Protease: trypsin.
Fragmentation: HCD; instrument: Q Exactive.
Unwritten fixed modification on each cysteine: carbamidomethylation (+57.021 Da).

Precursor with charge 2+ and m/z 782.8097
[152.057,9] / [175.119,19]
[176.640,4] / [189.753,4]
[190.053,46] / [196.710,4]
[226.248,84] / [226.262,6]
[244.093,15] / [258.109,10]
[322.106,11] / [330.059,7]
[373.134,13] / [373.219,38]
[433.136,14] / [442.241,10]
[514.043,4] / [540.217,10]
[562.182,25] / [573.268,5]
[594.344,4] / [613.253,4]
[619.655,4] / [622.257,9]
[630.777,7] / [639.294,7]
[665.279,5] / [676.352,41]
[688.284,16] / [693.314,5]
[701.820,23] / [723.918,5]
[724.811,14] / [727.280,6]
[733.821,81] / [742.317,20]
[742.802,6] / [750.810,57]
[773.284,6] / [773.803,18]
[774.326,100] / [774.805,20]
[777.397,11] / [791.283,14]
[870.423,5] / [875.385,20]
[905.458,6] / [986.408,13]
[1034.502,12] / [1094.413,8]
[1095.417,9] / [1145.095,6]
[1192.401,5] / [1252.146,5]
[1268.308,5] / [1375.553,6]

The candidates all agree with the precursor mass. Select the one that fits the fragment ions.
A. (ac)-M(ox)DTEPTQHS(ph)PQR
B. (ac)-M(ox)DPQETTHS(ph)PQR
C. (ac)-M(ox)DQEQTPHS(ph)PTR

It's C: (ac)-M(ox)DQEQTPHS(ph)PTR.

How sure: very strong, 99%
Labelled peaks:
- 175.119: y1+
- 190.053: b1+
- 244.093: DQ internal
- 258.109: QE internal
- 373.134: DQE internal
- 373.219: y3+
- 433.136: b3+
- 442.241: y4-H3PO4+
- 540.217: y4+
- 562.182: b4+
- 622.257: y10-NH3++
- 630.777: y10++
- 639.294: y11-H3PO4++
- 676.352: y6-H3PO4+
- 688.284: y11++
- 733.821: precursor-H3PO4++
- 750.810: precursor-CH4SO++
- 773.284: b6-H2O+
- 773.803: precursor-H2O++
- 774.326: y6+
- 777.397: y7-H3PO4+
- 791.283: b6+
- 875.385: y7+
- 905.458: y8-H3PO4+
- 986.408: y8-NH3+
- 1034.502: y9-H3PO4+
- 1094.413: b9-H3PO4+
- 1095.417: b9-H3PO4+ iso1
- 1192.401: b9+
- 1375.553: y11+